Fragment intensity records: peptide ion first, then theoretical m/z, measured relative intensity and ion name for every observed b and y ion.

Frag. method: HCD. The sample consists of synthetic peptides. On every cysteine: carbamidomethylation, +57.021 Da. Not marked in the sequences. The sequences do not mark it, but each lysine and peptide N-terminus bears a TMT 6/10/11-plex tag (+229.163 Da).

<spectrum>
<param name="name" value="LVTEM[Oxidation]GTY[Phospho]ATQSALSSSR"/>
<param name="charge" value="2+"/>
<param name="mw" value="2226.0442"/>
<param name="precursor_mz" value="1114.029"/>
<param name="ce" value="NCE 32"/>
<mass>175.119 262.151 343.254 349.183 436.215 442.323 543.370 549.299 620.336 672.413 707.368 819.448 835.427 936.474 977.518 1007.512 1250.541 1291.584 1351.589 1408.610 1555.646 1785.736</mass>
<rel>270 120 960 210 320 1000 290 190 140 640 260 190 160 110 60 150 140 60 80 240 100 100</rel>
<label>"y1" "y2" "b1" "y3" "y4" "b2" "b3" "y5" "y6" "b4" "y7" "b5" "y8" "y9" "b7" "y10" "y11" "b9" "y12" "y13" "y14" "y16"</label>
</spectrum>

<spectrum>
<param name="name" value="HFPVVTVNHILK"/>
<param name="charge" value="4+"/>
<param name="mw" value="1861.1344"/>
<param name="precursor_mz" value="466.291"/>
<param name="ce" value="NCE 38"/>
<mass>184.118 257.652 306.179 355.713 367.229 370.255 376.276 405.247 427.276 455.771 476.811 489.360 514.298 527.335 576.869 602.444 611.350 626.403 710.419 739.503 809.487 853.546 910.535 952.614 1053.662</mass>
<rel>40 120 150 120 900 120 400 30 50 40 20 1000 810 60 90 350 20 30 80 90 20 70 20 20 10</rel>
<label>"b1^2" "b2^2" "b3^2" "b4^2" "b1" "y4^2" "y1" "b5^2" "y5^2" "b6^2" "y6^2" "y2" "b2" "y7^2" "y8^2" "y3" "b3" "y9^2" "b4" "y4" "b5" "y5" "b6" "y6" "y7"</label>
</spectrum>

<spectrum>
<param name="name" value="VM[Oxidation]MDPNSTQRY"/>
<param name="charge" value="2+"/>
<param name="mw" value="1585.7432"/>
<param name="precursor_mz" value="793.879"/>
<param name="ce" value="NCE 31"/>
<mass>182.081 329.239 338.182 466.241 476.274 654.321 703.342 722.341 865.416 933.437 980.443 1020.469 1111.484 1121.517 1258.519</mass>
<rel>10 80 10 10 10 10 40 340 1000 20 20 10 20 10 30</rel>
<label>"y1" "b1" "y2" "y3" "b2" "y5" "b10^2" "b4" "y7" "b6" "y8" "b7" "y9" "b8" "y10"</label>
</spectrum>

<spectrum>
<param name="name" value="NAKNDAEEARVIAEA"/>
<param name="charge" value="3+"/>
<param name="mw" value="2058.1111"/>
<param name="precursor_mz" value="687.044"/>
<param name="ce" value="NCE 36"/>
<mass>344.213 386.758 415.250 443.779 501.293 502.287 536.811 601.333 658.388 665.854 701.372 729.425 822.941 858.468 987.511 1058.548</mass>
<rel>125 83 42 42 1000 42 83 208 83 292 83 208 42 125 42 292</rel>
<label>"b1" "b3^2" "b2" "b4^2" "b5^2" "y5" "b6^2" "b7^2" "y6" "b8^2" "b9^2" "y7" "y13^2" "y8" "y9" "y10"</label>
</spectrum>

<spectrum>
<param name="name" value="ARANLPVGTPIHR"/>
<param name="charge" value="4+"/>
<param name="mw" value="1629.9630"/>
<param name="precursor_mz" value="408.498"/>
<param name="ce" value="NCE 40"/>
<mass>156.593 175.119 213.135 229.158 261.661 264.676 301.207 312.178 321.698 378.240 390.230 425.262 426.766 457.308 476.301 504.811 522.315 528.346 555.335 623.362 642.388 680.384 755.473 779.452 852.525 1008.615</mass>
<rel>50 870 10 70 170 40 30 670 970 1000 10 500 890 20 290 340 580 20 30 10 140 60 170 10 20 30</rel>
<label>"y2^2" "y1" "y3^2" "b2^2" "y4^2" "b3^2" "b1" "y2" "b4^2" "b5^2" "y7^2" "y3" "b6^2" "b2" "b7^2" "b8^2" "y4" "b3" "b9^2" "y5" "b4" "y6" "b5" "y7" "b6" "b8"</label>
</spectrum>

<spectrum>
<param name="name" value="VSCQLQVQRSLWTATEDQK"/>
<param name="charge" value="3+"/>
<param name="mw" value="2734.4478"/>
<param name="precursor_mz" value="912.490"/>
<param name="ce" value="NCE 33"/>
<mass>329.239 376.276 416.271 504.334 576.301 619.361 664.869 704.360 708.385 748.404 764.927 817.444 846.449 849.452 857.967 908.490 920.489 944.009 945.503 994.533 1016.555 1021.536 1044.571 1059.054 1080.584 1116.568 1160.599 1172.630 1180.597 1204.115 1207.616 1320.700 1407.732</mass>
<rel>540 960 180 1000 180 250 110 510 120 90 90 460 60 230 110 130 240 60 540 70 130 310 330 80 60 330 50 180 80 210 190 70 100</rel>
<label>"b1" "y1" "b2" "y2" "b3" "y3" "b9^2" "b4" "b10^2" "y4" "b11^2" "b5" "y12^2" "y5" "b12^2" "b13^2" "y6" "b14^2" "b6" "b15^2" "y15^2" "y7" "b7" "b16^2" "y16^2" "b17^2" "y17^2" "b8" "b18^2" "y18^2" "y8" "y9" "y10"</label>
</spectrum>